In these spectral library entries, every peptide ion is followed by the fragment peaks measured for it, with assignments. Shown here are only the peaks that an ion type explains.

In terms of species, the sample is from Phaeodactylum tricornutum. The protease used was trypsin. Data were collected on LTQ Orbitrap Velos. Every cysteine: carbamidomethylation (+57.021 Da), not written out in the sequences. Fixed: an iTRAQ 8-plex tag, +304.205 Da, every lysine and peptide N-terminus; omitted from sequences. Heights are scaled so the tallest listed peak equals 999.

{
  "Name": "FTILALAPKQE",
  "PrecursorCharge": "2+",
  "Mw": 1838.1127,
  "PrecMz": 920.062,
  "ions": {"258.109": [90, "y2-H2O"], "259.094": [114, "y2-NH3"], "276.119": [108, "y2"], "305.210": [249, "cleaved tag"], "424.283": [277, "a1"], "452.279": [825, "b1"], "525.332": [94, "a2"], "530.359": [114, "internal PK"], "535.315": [339, "b2-H2O"], "553.326": [672, "b2"], "638.415": [194, "a3"], "648.400": [162, "b3-H2O"], "666.408": [555, "b3"], "708.417": [120, "y3"], "779.493": [632, "b4"], "805.467": [999, "y4"], "850.530": [847, "b5"], "876.507": [268, "y5"], "963.617": [325, "b6"], "1034.652": [168, "b7"]}
}
How sure: confident, 99%

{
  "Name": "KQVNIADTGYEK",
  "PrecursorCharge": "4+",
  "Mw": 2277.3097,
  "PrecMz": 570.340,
  "ions": {"136.076": [532, "immonium Y"], "281.677": [60, "y2-H2O++"], "372.215": [82, "y3++"], "433.285": [61, "b2++"], "451.314": [593, "y1"], "482.819": [152, "b3++"], "539.842": [290, "b4++"], "562.349": [100, "y2-H2O"], "580.356": [454, "y2"], "596.383": [241, "b5++"], "631.902": [233, "b6++"], "689.416": [322, "b7++"], "739.939": [159, "b8++"], "743.422": [117, "y3"], "759.446": [245, "b9-H2O++"], "768.450": [999, "b9++"], "800.443": [101, "y4"], "849.981": [158, "b10++"]}
}
How sure: fairly confident, 90%